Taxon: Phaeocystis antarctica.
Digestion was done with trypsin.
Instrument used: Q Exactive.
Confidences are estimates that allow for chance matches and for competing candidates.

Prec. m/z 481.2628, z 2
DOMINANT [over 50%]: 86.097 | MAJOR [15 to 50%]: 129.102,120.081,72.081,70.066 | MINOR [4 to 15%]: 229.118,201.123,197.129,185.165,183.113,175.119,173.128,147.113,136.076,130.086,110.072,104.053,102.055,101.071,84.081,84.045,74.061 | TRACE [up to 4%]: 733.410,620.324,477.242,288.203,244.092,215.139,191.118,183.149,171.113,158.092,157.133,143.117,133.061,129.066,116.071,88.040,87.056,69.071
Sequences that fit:
* LDISDGTLK (0.90)
Modifications: none
Elemental formula: C41H72N10O16
Theoretical neutral mass: 960.5128 Da
Error: -1.8 ppm
Matched intensity: 45%
Cleavages seen: 3 of 8
From protein: Uncharacterized protein (PANT1444_LOCUS1349, A0A7S0DZ20)
Residues: 140-148
Species: Phaeocystis antarctica
Precursor neutral mass: 960.511 Da
Order not shown by the fragments: L1-D2, S4-L8
Assigned peaks:
74.061 → imm(T)
84.081 → imm(K-NH3)
86.097 → imm(L/I)
88.040 → imm(D)
129.102 → y1-H2O+
130.086 → y1-NH3+
147.113 → y1+
201.123 → a2+
229.118 → b2+
620.324 → y6+
733.410 → y7+